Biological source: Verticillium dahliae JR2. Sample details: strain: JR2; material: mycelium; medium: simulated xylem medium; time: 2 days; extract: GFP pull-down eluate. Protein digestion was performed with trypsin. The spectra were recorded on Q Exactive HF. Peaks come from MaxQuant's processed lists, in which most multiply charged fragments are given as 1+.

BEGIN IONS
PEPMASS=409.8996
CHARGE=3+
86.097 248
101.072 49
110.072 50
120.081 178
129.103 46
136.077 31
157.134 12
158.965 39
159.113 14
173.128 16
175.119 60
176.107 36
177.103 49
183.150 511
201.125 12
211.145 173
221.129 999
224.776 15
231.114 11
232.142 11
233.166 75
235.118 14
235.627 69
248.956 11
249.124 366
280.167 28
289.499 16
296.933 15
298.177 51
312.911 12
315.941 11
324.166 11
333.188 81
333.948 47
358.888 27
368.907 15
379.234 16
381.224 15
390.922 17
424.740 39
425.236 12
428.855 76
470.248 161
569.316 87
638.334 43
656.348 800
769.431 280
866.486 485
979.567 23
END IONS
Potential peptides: {"TFIPISVHTGR": "secure, 99%"}
Precursor error: -0.2 ppm; Intensity explained: 88%; Cleavages seen: 9 of 10; Neutral mass: 1226.677 Da
Fragment matches:
  86.097 imm. L/I
  110.072 imm. H
  120.081 imm. F
  173.128 internal-IS-CO
  175.119 y1
  183.150 internal-IP-CO
  201.125 internal-IS
  211.145 internal-IP
  221.129 a2
  231.114 b2-H2O
  232.142 y2
  235.627 y4++
  249.124 b2
  280.167 internal-PIS-H2O
  289.499 y8+++
  298.177 internal-PIS
  324.166 internal-SVH
  333.188 y3
  424.740 y8-H2O++
  425.236 y8-NH3++
  470.248 y4
  569.316 y5
  638.334 y6-H2O
  656.348 y6
  769.431 y7
  866.486 y8
  979.567 y9